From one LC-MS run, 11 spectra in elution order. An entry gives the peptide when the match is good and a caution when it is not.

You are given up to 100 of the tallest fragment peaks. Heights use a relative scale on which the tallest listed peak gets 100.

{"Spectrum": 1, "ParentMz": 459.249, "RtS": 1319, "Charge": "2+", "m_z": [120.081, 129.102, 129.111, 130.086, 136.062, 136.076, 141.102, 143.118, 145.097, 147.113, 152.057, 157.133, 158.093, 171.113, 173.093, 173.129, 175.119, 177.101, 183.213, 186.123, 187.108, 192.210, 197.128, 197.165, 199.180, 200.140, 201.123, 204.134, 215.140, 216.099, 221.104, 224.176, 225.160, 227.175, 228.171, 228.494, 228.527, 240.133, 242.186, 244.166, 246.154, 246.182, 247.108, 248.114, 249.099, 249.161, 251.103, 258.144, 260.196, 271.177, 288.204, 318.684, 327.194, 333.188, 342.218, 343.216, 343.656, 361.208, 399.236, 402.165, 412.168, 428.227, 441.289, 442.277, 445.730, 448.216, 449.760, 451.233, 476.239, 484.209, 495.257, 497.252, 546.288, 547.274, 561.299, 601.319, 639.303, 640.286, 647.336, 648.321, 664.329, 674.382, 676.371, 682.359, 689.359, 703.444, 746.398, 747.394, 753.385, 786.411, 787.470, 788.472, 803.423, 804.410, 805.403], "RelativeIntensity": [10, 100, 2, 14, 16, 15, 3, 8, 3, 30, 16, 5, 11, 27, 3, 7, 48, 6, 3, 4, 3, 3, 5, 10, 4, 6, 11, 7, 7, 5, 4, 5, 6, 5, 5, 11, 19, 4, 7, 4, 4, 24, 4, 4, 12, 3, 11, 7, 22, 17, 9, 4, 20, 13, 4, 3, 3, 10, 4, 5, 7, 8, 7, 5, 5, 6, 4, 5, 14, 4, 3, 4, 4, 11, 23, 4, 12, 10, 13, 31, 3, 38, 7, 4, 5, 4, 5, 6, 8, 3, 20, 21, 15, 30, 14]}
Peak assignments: {"129.102": "y1-H2O", "648.321": "y6", "147.113": "y1", "804.410": "y8", "171.113": "b2", "246.182": "y2", "130.086": "y1-NH3", "476.239": "y4", "547.274": "y5", "361.208": "y3", "753.385": "b8-H2O", "143.118": "a2", "242.186": "a3", "258.144": "internal GVT", "747.394": "y7", "228.171": "y2-H2O", "240.133": "internal GVT-H2O"}
Best hit: LGVTAN[+0.9840]DVK
P(correct): 99%
Modified residues: deamidation on N6
Bond coverage: 8 of 8
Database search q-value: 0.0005

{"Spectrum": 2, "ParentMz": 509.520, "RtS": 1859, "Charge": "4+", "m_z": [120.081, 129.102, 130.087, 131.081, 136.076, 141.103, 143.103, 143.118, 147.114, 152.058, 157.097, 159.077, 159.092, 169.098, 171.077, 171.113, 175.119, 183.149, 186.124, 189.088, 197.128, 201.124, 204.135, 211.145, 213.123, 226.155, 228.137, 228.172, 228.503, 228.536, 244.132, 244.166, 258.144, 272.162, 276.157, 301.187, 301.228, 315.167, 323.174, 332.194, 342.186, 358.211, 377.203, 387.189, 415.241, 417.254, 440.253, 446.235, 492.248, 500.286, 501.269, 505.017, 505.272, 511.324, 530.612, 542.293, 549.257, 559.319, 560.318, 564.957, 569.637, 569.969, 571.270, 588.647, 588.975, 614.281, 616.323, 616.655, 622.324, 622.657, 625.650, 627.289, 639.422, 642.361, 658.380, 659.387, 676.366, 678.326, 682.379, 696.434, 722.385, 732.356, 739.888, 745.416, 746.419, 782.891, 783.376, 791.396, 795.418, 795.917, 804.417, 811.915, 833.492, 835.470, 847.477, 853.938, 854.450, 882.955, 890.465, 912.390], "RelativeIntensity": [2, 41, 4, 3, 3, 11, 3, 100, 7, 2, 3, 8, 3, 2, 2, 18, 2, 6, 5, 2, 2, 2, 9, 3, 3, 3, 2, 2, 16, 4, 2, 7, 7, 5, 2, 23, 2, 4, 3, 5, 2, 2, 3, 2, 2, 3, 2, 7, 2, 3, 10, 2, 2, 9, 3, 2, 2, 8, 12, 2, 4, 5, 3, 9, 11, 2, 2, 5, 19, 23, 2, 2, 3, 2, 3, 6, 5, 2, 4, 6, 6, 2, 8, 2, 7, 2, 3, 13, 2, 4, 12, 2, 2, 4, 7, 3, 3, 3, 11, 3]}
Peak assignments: {"143.118": "a2", "129.102": "y1-H2O", "622.657": "y16+++ 13C", "622.324": "y16+++", "171.113": "b2", "791.396": "b14++", "804.417": "y13++", "588.647": "y15+++", "739.888": "y12++", "258.144": "internal TGV", "244.166": "y2", "147.114": "y1", "696.434": "y6", "569.969": "y14+++ 13C", "272.162": "b3", "682.379": "y11++", "569.637": "y14+++", "130.087": "y1-NH3", "639.422": "y5", "226.155": "y2-H2O", "853.938": "y14++", "783.376": "b8-NH3", "159.092": "imm(W)", "417.254": "y7++", "505.272": "prec-NH3++++", "505.017": "prec-H2O++++", "833.492": "y7", "795.418": "y13-H2O++", "387.189": "internal TGVE"}
Best hit: GITGVEDKESWHGK[+57.0215]PLPK
P(correct): 25%

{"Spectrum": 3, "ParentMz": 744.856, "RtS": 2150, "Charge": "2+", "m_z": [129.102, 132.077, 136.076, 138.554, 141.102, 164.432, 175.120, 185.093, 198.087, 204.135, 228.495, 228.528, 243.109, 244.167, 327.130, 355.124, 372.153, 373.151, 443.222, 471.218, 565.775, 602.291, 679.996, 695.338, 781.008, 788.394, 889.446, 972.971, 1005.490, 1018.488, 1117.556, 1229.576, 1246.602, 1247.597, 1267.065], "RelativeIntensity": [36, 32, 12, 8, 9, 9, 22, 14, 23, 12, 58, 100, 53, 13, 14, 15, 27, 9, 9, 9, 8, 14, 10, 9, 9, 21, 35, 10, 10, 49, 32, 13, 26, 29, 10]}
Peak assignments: {"243.109": "b2", "1018.488": "y8", "889.446": "y7", "1117.556": "y9", "1247.597": "y10 13C", "372.153": "b3", "1246.602": "y10", "175.120": "y1", "788.394": "y6", "355.124": "b3-NH3", "602.291": "y4", "1229.576": "y10-NH3", "136.076": "imm(Y)", "471.218": "b4"}
Best hit: [+57.0215]-GQEVETSVTYYR
P(correct): 65%

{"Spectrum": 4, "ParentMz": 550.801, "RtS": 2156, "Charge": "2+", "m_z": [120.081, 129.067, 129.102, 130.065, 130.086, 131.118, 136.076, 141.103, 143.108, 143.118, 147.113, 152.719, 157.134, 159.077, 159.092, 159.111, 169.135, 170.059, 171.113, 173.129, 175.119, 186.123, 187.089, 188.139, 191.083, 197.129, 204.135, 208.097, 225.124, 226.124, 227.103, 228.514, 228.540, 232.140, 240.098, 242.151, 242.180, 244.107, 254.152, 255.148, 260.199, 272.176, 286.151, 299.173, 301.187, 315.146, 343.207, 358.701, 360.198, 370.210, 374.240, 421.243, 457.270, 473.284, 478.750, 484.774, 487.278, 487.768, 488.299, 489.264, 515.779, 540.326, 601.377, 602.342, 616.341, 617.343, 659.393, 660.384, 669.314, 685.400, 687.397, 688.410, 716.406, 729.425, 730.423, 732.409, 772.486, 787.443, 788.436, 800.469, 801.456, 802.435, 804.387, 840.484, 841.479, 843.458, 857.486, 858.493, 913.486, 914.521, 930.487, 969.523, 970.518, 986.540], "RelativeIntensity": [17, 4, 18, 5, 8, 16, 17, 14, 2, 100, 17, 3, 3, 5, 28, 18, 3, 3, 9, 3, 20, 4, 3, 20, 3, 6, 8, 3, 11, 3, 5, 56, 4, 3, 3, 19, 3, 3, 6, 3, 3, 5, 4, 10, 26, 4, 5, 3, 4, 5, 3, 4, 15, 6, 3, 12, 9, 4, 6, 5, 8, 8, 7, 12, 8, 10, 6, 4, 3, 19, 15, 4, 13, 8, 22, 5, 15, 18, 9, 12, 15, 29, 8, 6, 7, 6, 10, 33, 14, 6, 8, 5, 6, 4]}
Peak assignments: {"143.118": "a1", "802.435": "y7", "129.102": "y1-H2O", "147.113": "y1", "602.342": "y5", "299.173": "b2", "171.113": "b1", "130.086": "y1-NH3", "930.487": "y8", "489.264": "y4", "370.210": "b3", "374.240": "y3", "260.199": "y2"}
Best hit: [+57.0215]-LQAEIDNIK
P(correct): 75%

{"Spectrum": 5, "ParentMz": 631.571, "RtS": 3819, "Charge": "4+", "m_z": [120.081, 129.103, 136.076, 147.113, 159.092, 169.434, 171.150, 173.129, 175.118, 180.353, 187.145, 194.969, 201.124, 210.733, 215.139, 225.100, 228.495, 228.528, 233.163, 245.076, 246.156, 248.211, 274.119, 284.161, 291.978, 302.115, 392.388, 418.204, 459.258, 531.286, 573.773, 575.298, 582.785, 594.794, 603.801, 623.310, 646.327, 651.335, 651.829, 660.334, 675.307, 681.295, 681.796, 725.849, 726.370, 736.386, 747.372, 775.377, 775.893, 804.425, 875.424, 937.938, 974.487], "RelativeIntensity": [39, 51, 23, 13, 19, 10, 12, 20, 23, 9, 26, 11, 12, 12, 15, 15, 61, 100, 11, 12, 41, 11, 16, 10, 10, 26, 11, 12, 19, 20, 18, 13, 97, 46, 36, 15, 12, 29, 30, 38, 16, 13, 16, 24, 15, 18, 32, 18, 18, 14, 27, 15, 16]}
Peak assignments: {"594.794": "b12-H2O++", "246.156": "y2", "660.334": "y6", "603.801": "b12++", "747.372": "y7", "651.829": "b13-NH3++", "651.335": "b13-H2O++", "875.424": "y8", "725.849": "b14++", "175.118": "y1", "531.286": "y5", "974.487": "y9", "418.204": "y4", "284.161": "internal SPV"}
Best hit: KN[+0.9840]GNHVANSPVSIMVVQSEIGDAR
P(correct): 60%
Alternatives: KNGNHVAN[+0.9840]SPVSIMVVQSEIGDAR [15%]; KNGN[+0.9840]HVANSPVSIMVVQSEIGDAR [15%]

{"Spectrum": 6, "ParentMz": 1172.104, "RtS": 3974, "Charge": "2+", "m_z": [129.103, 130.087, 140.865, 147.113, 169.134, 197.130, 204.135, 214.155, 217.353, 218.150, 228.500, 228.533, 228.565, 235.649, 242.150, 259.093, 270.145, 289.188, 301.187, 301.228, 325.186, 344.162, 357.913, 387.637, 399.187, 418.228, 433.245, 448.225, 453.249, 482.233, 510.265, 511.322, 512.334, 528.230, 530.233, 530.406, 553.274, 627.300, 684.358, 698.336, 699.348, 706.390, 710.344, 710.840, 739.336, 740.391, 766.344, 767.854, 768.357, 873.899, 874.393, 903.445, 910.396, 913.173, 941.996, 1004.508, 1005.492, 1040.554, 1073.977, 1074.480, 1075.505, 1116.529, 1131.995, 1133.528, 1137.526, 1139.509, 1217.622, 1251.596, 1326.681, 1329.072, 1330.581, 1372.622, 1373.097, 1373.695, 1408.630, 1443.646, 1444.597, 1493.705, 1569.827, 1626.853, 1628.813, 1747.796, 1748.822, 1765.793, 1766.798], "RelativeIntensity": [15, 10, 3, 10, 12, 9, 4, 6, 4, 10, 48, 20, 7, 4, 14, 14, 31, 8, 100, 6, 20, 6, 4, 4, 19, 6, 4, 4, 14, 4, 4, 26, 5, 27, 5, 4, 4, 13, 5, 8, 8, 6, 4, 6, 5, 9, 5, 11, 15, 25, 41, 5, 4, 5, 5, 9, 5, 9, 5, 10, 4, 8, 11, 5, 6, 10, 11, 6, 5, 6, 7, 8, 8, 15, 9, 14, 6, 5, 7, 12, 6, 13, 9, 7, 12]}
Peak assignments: -
Best hit: not identified

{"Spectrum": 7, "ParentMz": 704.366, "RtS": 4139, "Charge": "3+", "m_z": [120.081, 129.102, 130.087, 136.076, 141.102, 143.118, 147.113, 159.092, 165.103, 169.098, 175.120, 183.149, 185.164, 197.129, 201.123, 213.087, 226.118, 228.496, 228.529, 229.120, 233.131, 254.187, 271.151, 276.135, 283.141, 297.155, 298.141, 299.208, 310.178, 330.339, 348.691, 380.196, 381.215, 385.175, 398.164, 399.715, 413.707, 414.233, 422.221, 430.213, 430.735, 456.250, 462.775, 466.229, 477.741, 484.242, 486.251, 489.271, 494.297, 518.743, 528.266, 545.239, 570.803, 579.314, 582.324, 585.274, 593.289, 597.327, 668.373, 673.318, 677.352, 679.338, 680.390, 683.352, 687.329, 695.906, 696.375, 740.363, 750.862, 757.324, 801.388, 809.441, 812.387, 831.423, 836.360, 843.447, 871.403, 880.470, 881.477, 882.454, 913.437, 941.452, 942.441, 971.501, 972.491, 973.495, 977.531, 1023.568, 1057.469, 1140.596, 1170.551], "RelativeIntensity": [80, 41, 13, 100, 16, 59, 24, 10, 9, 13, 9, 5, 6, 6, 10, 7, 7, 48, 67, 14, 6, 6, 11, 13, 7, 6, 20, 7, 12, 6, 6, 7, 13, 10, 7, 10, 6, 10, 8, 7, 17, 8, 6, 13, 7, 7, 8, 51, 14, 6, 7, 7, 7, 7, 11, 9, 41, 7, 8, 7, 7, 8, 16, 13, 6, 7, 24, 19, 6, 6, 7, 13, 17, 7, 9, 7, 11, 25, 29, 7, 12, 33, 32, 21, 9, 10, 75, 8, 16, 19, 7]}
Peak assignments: {"136.076": "imm(Y)", "120.081": "imm(F)", "977.531": "y9", "489.271": "y9++", "129.102": "y1-H2O", "880.470": "y8", "696.375": "b6", "147.113": "y1", "971.501": "b8", "298.141": "internal PAE", "1140.596": "y10", "680.390": "y6", "141.102": "b2-H2O++", "494.297": "y4", "276.135": "internal FQ", "381.215": "y3", "169.098": "internal PA", "130.087": "y1-NH3", "809.441": "y7", "310.178": "y2", "582.324": "b5", "414.233": "b3", "385.175": "internal PAES", "422.221": "b7++", "668.373": "a6", "679.338": "b6-NH3", "486.251": "b8++", "430.213": "internal PANF", "213.087": "internal DP", "843.447": "b7", "570.803": "y10++", "299.208": "b2", "597.327": "internal PAESVL", "477.741": "b8-NH3++", "283.141": "internal PAN", "484.242": "internal PAESV", "398.164": "internal DPAN", "413.707": "b7-NH3++", "750.862": "b13-H2O++", "348.691": "b6++"}
Best hit: LK[+57.0215]DPANFQYPAESVLAYK
P(correct): 55%
Alternatives: [+57.0215]-LKDPANFQYPAESVLAYK [15%]
The site of the modification is ambiguous.

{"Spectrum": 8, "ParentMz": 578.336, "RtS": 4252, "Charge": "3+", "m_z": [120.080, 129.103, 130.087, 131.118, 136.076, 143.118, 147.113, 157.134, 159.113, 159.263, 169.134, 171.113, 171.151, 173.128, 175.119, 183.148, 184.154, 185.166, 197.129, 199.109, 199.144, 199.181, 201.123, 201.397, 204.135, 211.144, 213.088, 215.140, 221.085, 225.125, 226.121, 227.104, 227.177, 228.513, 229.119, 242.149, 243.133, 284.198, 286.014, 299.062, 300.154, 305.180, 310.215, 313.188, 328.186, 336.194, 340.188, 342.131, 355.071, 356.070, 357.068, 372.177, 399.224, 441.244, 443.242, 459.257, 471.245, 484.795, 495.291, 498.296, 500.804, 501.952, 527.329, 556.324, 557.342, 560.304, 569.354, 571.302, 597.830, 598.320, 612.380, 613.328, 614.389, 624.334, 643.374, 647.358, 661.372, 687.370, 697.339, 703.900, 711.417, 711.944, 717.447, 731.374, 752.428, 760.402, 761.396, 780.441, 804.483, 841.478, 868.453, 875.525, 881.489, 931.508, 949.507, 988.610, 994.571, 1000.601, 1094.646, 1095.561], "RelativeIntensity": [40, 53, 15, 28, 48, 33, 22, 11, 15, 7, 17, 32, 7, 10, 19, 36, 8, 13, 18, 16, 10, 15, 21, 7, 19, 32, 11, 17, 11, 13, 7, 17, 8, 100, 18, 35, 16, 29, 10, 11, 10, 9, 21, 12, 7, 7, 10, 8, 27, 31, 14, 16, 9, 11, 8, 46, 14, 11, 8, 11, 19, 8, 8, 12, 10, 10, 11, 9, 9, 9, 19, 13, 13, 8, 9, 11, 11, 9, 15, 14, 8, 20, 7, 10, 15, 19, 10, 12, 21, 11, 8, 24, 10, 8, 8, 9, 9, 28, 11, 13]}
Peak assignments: -
Best hit: unidentified

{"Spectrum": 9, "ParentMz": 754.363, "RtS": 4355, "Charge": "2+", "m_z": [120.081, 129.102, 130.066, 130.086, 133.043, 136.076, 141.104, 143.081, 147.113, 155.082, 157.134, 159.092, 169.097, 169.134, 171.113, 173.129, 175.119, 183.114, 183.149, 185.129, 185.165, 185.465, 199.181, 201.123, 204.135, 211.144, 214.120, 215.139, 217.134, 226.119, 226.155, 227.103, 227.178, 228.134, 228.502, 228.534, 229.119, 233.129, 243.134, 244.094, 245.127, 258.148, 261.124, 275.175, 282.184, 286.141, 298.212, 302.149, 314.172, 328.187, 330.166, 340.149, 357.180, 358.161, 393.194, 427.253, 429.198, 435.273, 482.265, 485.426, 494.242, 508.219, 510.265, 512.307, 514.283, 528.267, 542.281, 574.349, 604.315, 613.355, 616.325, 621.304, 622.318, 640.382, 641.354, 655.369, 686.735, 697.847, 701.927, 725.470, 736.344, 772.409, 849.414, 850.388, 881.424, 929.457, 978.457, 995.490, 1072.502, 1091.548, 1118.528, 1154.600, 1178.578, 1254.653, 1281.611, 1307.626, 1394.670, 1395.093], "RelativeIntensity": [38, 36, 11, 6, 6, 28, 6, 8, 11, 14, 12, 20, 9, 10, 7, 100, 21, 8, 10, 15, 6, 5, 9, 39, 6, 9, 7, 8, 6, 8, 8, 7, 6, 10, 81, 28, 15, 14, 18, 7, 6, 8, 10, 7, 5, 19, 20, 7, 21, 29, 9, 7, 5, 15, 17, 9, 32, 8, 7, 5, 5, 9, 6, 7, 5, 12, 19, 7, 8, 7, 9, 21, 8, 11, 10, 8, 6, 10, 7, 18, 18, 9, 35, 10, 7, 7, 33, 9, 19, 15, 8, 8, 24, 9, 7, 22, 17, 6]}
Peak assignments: {"173.129": "a2", "201.123": "b2", "849.414": "y7", "978.457": "y8", "1178.578": "y10", "1307.626": "y11", "175.119": "y1", "621.304": "y5", "393.194": "y3", "358.161": "internal EID", "1091.548": "y9", "508.219": "y4", "772.409": "b7", "330.166": "b3", "183.114": "b2-H2O", "340.149": "internal EID-H2O"}
Best hit: TVQ[+0.9840]SLEIDLDSMR
P(correct): 90%
Modified residues: deamidation on Q3
Bond coverage: 10 of 12
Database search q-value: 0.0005

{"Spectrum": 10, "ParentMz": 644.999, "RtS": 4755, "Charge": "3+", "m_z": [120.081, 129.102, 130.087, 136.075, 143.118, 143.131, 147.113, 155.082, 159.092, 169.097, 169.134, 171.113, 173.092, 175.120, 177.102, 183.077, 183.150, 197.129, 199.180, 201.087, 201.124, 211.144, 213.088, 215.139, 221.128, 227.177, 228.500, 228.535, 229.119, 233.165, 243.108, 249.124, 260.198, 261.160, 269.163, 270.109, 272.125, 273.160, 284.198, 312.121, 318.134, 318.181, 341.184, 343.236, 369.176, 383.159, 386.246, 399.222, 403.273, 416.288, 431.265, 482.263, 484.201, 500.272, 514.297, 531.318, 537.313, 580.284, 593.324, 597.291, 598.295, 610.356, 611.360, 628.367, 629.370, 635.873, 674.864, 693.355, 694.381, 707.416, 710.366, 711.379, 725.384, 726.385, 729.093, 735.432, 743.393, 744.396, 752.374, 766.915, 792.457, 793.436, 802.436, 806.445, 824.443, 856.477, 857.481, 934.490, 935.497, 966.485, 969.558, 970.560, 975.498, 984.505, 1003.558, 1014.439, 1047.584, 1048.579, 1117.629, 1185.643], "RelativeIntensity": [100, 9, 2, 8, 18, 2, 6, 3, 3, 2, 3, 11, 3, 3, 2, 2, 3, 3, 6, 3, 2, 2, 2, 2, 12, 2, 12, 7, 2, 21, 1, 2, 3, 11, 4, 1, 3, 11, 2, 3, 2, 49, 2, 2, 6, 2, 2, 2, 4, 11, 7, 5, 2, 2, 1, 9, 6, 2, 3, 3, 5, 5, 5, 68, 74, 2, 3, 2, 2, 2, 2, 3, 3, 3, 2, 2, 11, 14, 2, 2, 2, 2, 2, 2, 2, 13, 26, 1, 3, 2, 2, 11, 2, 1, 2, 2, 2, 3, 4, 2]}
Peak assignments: {"120.081": "imm(F)", "136.075": "imm(Y)", "935.497": "y7", "1048.579": "y8", "175.120": "y1", "272.125": "internal AEA", "201.087": "b2", "312.121": "b3-H2O", "593.324": "y9++", "173.092": "a2", "674.864": "y10++", "183.077": "b2-H2O", "806.445": "y6", "693.355": "y5", "383.159": "b4-H2O", "802.436": "y13++", "793.436": "y13-H2O++", "1185.643": "y9", "766.915": "y12++"}
Best hit: EAEAAIYHLQ[+0.9840]LFEELR
P(correct): 70%

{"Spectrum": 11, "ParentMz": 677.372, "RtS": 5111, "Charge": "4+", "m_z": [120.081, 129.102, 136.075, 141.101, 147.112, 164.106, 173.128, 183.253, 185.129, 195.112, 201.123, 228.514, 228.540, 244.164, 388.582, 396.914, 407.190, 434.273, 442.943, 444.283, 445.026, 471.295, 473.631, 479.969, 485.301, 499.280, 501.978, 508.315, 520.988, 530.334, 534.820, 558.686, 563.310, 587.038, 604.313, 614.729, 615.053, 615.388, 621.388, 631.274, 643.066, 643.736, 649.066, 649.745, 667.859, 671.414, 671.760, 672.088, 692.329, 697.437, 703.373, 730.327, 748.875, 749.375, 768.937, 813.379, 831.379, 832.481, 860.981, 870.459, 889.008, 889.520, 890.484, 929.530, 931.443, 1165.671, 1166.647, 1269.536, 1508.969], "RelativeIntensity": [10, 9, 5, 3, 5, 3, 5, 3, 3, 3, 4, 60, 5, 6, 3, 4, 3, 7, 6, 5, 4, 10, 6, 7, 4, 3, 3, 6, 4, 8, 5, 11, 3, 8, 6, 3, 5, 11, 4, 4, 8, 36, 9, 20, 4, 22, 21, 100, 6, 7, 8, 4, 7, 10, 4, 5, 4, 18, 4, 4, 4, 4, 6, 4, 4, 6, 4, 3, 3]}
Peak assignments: {"832.481": "y17++", "129.102": "y1-H2O", "697.437": "y7-H2O", "1165.671": "y11", "813.379": "b7-H2O", "147.112": "y1", "889.008": "y18++", "929.530": "y19-H2O++", "485.301": "y4-NH3", "730.327": "b6", "831.379": "b7", "631.274": "b5", "407.190": "b7-H2O++"}
Best hit: SK[+57.0215]DDQVTVIGAGVTLHEALAAAELLK
P(correct): 15%
Alternatives: SKD[+57.0215]DQVTVIGAGVTLHEALAAAELLK [5%]; SKDD[+57.0215]QVTVIGAGVTLHEALAAAELLK [5%]; [+57.0215]-SKDDQVTVIGAGVTLHEALAAAELLK [5%]
The site of the modification is ambiguous.

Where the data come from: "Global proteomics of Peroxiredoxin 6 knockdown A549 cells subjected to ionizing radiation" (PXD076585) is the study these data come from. The sample under study is from Homo sapiens. Sample conditions: strain: A549; material: cells. Digestion: trypsin. Fragmentation was carried out by HCD, with Orbitrap Exploris 480 as the instrument.